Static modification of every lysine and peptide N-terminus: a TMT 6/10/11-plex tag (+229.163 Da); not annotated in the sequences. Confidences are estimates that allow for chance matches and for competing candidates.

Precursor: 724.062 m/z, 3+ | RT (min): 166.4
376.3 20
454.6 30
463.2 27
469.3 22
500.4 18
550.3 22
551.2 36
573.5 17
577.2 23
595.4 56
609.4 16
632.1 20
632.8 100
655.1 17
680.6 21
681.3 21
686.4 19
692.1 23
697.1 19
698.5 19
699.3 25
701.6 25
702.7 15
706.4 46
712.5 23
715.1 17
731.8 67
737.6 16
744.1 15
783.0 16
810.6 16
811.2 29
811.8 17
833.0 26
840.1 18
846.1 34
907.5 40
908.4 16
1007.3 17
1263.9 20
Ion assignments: b11²⁺ = 632.8, y6 = 907.5, b14²⁺ = 811.2, y2 = 463.2, y3 = 550.3, b12²⁺ = 681.3, y1 = 376.3, y8-H2O²⁺ = 573.5, y6 isotope = 908.4, b13²⁺ = 737.6, y5 = 810.6
Top hit: LM(ox)GGGAGFAQQPLFSSK [90%]
Modifications: oxidation on M2 | Theoretical neutral mass: 2169.1658 Da | Share of listed intensity explained: 31% | Backbone bonds with an ion: 6 of 16 | Precursor neutral mass: 2169.164 Da | Stretches of unproven order: L1-Q11

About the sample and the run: Proteins were cut into peptides with trypsin. Spectra were recorded on Orbitrap Fusion Lumos using CID fragmentation. Expect fragment mass errors of up to 0.5 m/z.